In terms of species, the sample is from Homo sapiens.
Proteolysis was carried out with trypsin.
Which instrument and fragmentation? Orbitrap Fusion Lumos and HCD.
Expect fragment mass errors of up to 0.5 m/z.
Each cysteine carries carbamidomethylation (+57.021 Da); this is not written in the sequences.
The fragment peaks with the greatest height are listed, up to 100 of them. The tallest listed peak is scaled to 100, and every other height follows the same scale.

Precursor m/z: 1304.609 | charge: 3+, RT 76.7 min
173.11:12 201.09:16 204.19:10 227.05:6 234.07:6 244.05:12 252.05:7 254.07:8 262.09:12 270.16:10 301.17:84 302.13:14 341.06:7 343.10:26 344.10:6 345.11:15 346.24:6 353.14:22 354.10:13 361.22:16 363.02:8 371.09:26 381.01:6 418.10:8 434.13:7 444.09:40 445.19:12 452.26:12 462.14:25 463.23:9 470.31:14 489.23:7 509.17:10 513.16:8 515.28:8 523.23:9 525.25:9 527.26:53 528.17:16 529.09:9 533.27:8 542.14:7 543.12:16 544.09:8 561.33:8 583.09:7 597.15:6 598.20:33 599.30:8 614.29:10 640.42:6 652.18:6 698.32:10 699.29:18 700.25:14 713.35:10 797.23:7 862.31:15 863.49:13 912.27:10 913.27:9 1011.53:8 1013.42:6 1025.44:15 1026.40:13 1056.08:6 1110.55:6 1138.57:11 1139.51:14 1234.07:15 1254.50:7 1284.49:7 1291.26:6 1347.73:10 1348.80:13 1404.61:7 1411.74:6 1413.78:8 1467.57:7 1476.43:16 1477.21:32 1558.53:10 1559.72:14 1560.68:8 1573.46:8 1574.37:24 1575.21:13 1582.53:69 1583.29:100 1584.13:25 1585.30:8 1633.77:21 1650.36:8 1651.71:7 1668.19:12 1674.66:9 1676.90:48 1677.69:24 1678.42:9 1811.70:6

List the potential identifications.
* VTCTVSTPDGAELDVDVVENHDGTFDIYYTAPEPGK: 0.90

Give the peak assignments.
y2	204.19
y3	301.17
y5	527.26
y6	598.20
y7	699.29
y8	862.31
y9	1025.44
y9++	513.16
y10	1138.57
y22++	1234.07
y23++	1291.26
y24++	1347.73
y27++	1476.43
y29++	1582.53
b2	201.09
b3	361.22
b4	462.14
b5	561.33
b3-H2O	343.10
b4-H2O	444.09
b5-H2O	543.12
a2	173.11
a4	434.13
a5	533.27
b4-H2O iso1	445.19
b4 iso1	463.23
y5 iso1	528.17
b5-H2O iso1	544.09
y6 iso1	599.30

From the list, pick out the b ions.
b2, b3, b4 and b5.

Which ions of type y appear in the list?
y2, y3, y5, y6, y7, y8, y9, y10, y22, y23, y24, y27 and y29.